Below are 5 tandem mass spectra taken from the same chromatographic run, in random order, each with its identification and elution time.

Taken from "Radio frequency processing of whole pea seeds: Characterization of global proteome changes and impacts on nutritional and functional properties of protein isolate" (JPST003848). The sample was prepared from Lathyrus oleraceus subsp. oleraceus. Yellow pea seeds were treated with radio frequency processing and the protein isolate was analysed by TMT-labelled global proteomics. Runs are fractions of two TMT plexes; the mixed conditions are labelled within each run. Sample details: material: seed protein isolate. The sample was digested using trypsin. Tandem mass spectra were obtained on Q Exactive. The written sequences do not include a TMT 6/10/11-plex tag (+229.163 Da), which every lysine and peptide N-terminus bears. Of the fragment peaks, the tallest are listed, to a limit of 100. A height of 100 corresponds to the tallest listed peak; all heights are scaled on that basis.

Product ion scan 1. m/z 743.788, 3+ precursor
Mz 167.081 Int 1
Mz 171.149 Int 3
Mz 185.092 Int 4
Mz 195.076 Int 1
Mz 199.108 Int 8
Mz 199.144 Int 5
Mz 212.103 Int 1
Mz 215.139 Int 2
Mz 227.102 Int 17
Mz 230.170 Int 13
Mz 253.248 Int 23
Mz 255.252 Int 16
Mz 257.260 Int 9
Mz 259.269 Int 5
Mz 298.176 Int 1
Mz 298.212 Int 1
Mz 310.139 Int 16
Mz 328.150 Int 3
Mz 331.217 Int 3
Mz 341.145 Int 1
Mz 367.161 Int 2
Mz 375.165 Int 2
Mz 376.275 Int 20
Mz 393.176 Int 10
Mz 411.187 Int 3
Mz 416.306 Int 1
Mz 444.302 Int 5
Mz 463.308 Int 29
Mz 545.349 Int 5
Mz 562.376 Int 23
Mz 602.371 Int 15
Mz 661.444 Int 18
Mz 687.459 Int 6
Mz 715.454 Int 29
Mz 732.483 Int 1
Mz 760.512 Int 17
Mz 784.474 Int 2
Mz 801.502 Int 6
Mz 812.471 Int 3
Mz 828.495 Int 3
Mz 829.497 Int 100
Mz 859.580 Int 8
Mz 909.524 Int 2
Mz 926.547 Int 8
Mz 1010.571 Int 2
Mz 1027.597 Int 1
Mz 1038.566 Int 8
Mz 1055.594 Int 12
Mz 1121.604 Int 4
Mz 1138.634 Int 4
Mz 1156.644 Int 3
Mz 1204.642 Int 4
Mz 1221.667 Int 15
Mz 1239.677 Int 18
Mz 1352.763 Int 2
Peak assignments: VV-CO internal 171.149, PE-CO internal 199.108, VV internal 199.144, NP internal 212.103, IT internal 215.139, PE internal 227.102, intact tag 230.170, VVV internal 298.212, PET-H2O internal 310.139, PET internal 328.150, b1 331.217, NPE internal 341.145, y1 376.275, a2 416.306, b2 444.302, y2 463.308, b3 545.349, y3 562.376, b4 602.371, y4 661.444, a5 687.459, b5 715.454, y5 760.512, a6 801.502, b6-NH3 812.471, b6 829.497, y6 859.580, b7-NH3 909.524, b7 926.547, a8 1027.597, b8-NH3 1038.566, b8 1055.594, b9-H2O 1138.634, b9 1156.644, b10-H2O 1239.677, b11-H2O 1352.763
Peptide matches:
* TITGLNPETTLVVVVSK [0.99]
Eluted at 79.9 min

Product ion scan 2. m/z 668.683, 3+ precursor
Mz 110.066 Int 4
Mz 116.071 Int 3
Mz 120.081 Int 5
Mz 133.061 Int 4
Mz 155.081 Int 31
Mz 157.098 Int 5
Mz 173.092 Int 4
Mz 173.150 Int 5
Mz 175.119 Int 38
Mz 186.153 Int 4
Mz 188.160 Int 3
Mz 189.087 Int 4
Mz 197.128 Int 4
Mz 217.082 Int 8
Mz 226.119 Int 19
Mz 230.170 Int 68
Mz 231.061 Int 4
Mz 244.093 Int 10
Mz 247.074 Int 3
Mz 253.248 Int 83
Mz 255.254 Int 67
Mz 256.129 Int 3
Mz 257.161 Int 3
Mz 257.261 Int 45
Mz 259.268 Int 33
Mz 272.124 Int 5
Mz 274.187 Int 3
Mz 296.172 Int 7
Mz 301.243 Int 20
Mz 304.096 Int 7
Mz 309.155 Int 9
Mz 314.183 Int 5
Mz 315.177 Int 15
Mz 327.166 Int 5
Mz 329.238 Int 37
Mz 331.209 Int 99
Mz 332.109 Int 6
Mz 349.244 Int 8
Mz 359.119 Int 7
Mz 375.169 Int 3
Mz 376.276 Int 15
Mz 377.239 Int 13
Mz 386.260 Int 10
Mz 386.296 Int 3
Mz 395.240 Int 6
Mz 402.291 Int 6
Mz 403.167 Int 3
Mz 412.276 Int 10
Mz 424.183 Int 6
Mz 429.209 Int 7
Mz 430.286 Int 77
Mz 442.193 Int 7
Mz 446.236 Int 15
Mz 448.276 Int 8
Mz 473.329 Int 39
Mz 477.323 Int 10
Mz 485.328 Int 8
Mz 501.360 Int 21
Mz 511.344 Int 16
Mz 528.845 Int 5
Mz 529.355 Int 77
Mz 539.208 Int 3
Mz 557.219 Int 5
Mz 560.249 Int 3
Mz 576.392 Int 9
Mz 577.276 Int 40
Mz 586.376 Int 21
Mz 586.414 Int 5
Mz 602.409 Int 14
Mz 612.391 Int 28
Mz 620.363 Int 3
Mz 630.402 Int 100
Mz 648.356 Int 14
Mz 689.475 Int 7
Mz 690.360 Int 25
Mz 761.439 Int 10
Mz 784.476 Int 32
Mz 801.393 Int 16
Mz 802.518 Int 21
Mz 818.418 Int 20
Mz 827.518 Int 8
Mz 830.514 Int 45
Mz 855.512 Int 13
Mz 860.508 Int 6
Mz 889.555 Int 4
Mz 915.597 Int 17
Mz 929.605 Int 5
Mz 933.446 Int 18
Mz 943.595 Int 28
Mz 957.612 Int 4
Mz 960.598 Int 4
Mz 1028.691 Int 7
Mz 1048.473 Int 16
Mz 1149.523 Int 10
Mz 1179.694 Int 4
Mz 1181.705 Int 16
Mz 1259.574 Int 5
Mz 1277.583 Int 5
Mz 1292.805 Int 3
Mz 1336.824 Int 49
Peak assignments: PG internal 155.081, GV internal 157.098, AT internal 173.092, y1 175.119, TD-CO internal 189.087, TD internal 217.082, PGA internal 226.119, intact tag 230.170, DD internal 231.061, DQ internal 244.093, MD internal 247.074, TPG internal 256.129, y2-NH3 257.161, DGV internal 272.124, y2 274.187, a1 301.243, MDG internal 304.096, y3-NH3 314.183, TPGA internal 327.166, b1 329.238, y3 331.209, TDD internal 332.109, DDQ internal 359.119, a2 402.291, MDGV internal 403.167, b2-H2O 412.276, y4-NH3 429.209, b2 430.286, PGATD internal 442.193, y4 446.236, a3 501.360, b3-H2O 511.344, b3 529.355, PGATDD internal 557.219, y5-NH3 560.249, y5 577.276, a4 602.409, b4-H2O 612.391, b4 630.402, y6 690.360, b6 784.476, y7-NH3 801.393, y7 818.418, a7 827.518, b7 855.512, y8 933.446, y9 1048.473, y10 1149.523, y12-H2O 1259.574, y12 1277.583
Peptide matches:
* VTVTPGATDDQIMDGVR [0.99]
Eluted at 55.7 min

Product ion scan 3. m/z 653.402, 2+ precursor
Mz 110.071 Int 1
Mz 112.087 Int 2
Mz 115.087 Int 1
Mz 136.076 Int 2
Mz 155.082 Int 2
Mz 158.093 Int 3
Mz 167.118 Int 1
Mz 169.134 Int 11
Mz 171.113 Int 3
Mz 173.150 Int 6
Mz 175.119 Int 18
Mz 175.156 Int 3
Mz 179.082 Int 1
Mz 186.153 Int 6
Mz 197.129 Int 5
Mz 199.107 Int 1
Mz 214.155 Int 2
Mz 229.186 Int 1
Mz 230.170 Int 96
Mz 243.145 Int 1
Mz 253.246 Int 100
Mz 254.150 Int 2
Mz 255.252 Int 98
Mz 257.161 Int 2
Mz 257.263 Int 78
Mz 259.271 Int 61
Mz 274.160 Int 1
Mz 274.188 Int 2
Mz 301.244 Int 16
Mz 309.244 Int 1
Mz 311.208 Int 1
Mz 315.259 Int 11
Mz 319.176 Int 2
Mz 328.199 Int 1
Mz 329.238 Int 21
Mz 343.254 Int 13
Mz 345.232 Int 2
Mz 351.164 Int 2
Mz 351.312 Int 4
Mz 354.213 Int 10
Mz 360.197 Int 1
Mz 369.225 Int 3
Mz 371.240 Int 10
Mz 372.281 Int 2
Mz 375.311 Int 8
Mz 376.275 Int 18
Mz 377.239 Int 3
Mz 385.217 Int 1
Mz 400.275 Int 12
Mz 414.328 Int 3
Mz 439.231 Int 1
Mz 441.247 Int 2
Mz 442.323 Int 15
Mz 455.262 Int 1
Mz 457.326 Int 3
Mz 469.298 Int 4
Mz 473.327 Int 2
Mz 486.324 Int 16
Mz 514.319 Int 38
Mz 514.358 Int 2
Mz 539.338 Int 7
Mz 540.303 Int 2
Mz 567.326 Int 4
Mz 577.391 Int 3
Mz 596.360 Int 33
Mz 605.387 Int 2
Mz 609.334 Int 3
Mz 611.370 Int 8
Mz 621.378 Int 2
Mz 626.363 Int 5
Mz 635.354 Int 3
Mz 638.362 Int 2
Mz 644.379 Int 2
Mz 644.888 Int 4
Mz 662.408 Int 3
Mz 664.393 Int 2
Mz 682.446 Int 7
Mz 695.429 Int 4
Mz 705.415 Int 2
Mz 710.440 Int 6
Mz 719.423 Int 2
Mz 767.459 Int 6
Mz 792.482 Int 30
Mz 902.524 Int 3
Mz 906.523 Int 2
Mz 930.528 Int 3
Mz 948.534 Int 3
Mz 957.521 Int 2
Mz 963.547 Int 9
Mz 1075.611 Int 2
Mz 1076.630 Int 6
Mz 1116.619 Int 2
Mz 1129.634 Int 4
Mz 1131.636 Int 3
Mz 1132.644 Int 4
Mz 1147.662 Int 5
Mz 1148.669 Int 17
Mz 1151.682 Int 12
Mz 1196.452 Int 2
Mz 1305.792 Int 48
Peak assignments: immonium Y 136.076, intact tag 230.170, PVG internal 254.150, a1 315.259, b1 343.254, a2 372.281, y1 376.275, b2 400.275, a3 486.324, b3 514.319, y2 539.338, y3 596.360, b4 611.370, parent-NH3^2+ 644.888, a5 682.446, y4 695.429, b5 710.440, b6 767.459, y5 792.482, a7 902.524, y6 906.523, b7 930.528, y7 963.547, parent 1305.792
Peptide matches:
* LGNPVGYK [0.99]
Eluted at 45.8 min

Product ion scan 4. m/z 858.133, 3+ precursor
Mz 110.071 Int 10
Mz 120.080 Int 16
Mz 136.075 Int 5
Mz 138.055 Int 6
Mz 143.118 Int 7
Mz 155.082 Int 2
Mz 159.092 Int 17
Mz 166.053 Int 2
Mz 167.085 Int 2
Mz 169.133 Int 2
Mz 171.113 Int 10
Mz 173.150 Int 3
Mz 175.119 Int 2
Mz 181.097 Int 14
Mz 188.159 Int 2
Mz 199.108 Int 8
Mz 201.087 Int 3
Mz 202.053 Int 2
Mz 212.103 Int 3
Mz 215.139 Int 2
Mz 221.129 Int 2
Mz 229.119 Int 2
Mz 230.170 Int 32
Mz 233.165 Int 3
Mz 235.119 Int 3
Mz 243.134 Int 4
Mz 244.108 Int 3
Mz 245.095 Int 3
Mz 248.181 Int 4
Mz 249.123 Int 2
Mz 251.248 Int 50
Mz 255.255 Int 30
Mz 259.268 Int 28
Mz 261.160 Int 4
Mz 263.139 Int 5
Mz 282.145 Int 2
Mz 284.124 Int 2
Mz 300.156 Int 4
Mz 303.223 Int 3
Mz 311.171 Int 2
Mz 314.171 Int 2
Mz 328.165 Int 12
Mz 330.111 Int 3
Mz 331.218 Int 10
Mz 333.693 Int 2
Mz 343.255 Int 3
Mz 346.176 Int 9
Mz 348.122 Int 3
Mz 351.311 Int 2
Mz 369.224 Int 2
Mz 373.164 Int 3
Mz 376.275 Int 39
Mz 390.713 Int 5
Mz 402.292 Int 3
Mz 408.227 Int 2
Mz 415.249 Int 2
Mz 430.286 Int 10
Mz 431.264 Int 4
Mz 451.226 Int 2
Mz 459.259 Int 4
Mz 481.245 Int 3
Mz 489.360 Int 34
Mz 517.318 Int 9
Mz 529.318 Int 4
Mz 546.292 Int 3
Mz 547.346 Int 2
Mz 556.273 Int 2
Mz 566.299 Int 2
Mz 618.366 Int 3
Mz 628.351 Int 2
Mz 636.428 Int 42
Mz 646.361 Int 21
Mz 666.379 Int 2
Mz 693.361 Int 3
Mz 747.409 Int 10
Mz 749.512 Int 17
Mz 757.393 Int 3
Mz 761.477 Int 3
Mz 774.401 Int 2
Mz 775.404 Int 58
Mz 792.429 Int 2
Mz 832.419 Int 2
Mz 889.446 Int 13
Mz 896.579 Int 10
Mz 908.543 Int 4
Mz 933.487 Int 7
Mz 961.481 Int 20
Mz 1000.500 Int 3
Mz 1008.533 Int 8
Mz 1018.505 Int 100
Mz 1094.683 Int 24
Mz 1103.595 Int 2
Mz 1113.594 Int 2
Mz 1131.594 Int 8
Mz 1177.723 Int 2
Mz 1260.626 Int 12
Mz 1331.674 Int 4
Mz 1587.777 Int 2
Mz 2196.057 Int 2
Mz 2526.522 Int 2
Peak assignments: immonium F 120.080, GI-CO internal 143.118, immonium W 159.092, GI internal 171.113, PT-H2O internal 181.097, PT internal 199.108, EA internal 201.087, IE-CO internal 215.139, TF-CO internal 221.129, intact tag 230.170, FL-CO internal 233.165, IE internal 243.134, WG internal 244.108, M[Oxidation]P internal 245.095, TF internal 249.123, FL internal 261.160, GIE-H2O internal 282.145, GIE internal 300.156, a1 303.223, IEA internal 314.171, PTF-H2O internal 328.165, EAM[Oxidation]-H2O internal 330.111, b1 331.218, PTF internal 346.176, EAM[Oxidation] internal 348.122, y1 376.275, a2 402.292, FLF internal 408.227, b2 430.286, PTFL internal 459.259, y2 489.360, b3 517.318, a4 618.366, b4-H2O 628.351, y3 636.428, b4 646.361, a5 747.409, y4 749.512, b5-H2O 757.393, b5 775.404, y5 896.579, a6 933.487, b6 961.481, b7-H2O 1000.500, b7 1018.505, y7 1094.683, a8 1103.595, b8 1131.594, y8-CH4SO 1177.723, b9 1260.626, b10 1331.674
Peptide matches:
* TVSEEWGIEAM[Oxidation]PTFLFLK [0.99]
Eluted at 89.1 min

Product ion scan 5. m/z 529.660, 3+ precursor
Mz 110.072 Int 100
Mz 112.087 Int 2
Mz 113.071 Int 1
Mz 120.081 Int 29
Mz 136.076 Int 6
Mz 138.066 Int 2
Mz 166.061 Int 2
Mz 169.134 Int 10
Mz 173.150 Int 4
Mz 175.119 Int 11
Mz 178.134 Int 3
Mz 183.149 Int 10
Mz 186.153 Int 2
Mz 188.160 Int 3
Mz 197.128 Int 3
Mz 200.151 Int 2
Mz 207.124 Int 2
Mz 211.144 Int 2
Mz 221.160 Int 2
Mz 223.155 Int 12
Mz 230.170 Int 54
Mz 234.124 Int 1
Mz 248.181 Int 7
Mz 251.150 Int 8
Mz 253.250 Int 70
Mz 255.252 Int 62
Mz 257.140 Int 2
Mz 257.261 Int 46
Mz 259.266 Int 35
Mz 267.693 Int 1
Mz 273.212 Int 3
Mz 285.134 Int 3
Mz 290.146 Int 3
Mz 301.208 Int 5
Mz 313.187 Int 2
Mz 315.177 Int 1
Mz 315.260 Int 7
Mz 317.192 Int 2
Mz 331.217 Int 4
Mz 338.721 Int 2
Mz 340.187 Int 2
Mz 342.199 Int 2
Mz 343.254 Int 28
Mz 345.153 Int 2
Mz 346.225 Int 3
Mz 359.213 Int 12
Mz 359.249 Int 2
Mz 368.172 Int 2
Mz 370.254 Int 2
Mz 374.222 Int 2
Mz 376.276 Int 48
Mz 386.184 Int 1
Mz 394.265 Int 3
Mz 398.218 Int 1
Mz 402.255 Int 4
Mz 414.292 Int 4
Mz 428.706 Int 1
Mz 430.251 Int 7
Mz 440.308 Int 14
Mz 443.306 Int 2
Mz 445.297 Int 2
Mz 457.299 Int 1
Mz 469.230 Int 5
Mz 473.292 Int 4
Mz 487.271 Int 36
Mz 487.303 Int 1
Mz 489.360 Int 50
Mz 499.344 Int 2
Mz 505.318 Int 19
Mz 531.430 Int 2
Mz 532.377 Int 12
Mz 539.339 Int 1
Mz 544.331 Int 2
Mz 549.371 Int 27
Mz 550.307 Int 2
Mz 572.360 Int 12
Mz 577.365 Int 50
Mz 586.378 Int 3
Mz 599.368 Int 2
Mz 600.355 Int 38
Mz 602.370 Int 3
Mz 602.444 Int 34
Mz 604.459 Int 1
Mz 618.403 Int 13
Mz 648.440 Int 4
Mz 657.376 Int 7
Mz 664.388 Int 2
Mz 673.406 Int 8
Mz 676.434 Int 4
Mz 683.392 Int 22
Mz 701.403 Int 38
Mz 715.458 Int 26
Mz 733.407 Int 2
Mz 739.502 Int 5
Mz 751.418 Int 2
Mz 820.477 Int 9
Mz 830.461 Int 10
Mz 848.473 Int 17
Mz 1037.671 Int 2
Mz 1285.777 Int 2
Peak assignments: immonium H 110.072, immonium F 120.081, intact tag 230.170, a1 331.217, b1 359.213, y1-NH3 359.249, TFH-H2O internal 368.172, y4^2+ 370.254, y1 376.276, TFH internal 386.184, FHL internal 398.218, a2 402.255, b2 430.251, b3 487.271, y2 489.360, a4 572.360, b4 600.355, y3 602.444, a5 673.406, b5-H2O 683.392, b5 701.403, y4 739.502, a6 820.477, b6-H2O 830.461, b6 848.473
Peptide matches:
* EAGLTFHLLK [0.99]
Likely also present: LPHVPVPLEK, 3+, precursor 529.67. Ions: b2 440.308, y2 505.318, b3 577.365, y3 618.403, b4 676.434, y4 715.458
Eluted at 57.3 min